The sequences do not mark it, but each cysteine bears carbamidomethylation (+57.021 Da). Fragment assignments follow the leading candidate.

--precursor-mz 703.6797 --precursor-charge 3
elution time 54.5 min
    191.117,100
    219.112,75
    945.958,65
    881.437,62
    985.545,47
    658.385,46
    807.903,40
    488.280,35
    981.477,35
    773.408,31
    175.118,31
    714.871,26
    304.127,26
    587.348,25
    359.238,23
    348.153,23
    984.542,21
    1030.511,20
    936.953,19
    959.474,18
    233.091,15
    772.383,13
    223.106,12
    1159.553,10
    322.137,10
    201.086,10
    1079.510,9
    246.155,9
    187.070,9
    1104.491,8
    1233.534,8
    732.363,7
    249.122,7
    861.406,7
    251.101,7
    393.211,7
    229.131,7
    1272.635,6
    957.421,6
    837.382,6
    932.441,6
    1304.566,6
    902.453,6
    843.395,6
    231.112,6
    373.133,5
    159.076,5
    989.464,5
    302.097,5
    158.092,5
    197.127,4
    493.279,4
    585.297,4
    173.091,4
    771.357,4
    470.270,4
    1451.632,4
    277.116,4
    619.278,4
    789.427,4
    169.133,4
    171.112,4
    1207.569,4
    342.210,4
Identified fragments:
175.118	y1 +R
246.155	y2 +A
359.238	y3 +I
488.280	y4 +E
587.348	y5 +V
658.385	y6 +A
773.408	y7 +D
902.453	y8 +E
959.474	y9 +G
1030.511	y10 +A
1159.553	y11 +E
1272.635	y12 +I
714.871	y13^2 +R
772.383	y14^2 +D
807.903	y15^2 +A
881.437	y16^2 +F
945.958	y17^2 +E
981.477	y18^2 +A
219.112	b2 +FA
348.153	b3 +E
837.382	b7
1079.510	b9 +IE
1207.569	b11 +AG
1451.632	b13 +ED
932.441	b17^2
158.092	y1-NH3
229.131	y2-NH3
342.210	y3-NH3
470.270	y4-H2O
936.953	y17-H2O^2
191.117	a2
159.076	int(AD-CO)
171.112	int(AV)
173.091	int(AE-CO)
187.070	int(AD)
201.086	int(AE)
249.122	int(EF-CO)
277.116	int(EF)
302.097	int(GED)
373.133	int(AGED)
Matches:
1. FAEFADRIEAGEDAVEIAR, 0.99
Mods: none
Mass error: -0.1 ppm
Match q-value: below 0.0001
Protein match: GLNA, glutamine synthase (GLNA, B7G6Q6)
Protein positions: 507-525
Taxon: Phaeodactylum tricornutum
Observed mass: 2108.017 Da
Order not shown by the fragments: none

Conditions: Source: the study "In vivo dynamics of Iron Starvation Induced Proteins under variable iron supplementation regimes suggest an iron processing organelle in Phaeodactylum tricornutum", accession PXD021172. In terms of species, the sample is from Phaeodactylum tricornutum. Sample conditions: material: cells. Proteins were proteolysed with trypsin. The mass spectrometer was Q Exactive Plus.